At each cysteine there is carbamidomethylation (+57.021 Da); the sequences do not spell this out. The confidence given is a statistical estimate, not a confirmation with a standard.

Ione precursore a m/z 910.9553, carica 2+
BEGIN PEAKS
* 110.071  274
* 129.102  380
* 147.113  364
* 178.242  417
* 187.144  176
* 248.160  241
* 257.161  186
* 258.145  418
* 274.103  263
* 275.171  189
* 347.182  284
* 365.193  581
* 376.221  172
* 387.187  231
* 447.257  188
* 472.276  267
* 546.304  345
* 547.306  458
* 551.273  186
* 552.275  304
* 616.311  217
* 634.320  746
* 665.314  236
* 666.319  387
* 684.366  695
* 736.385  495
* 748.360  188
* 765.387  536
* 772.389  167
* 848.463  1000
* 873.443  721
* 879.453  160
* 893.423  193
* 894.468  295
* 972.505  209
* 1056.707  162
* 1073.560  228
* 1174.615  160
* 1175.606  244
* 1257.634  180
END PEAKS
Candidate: ITDGLM[Oxidation]TTVHSTTATQK 99%
PTMs: oxidation on M6; Monoisotopic mass: 1819.8986 Da; Precursor mass error: -1.4 ppm; Observed mass: 1819.896 Da; Stretches of unproven order: I1-G4, L5-M6, S11-T13
Peak identities:
- 873.443: y8
- 736.385: y7
- 258.145: y2-17
- 129.102: y1-18
- 147.113: y1
- 110.071: imm. H
- 274.103: int. TDG
- 387.187: b4
- 1073.560: y10
- 972.505: y9
- 275.171: y2
- 447.257: y4
- 748.360: b7
- 257.161: y2-18
- 187.144: a2
- 376.221: y3
- 1174.615: y11

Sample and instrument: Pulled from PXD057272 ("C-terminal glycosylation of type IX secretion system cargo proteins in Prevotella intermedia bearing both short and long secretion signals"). The sample originates from Prevotella intermedia ATCC 25611 = DSM 20706. Proteolysis: trypsin. The data come from Orbitrap Fusion Lumos.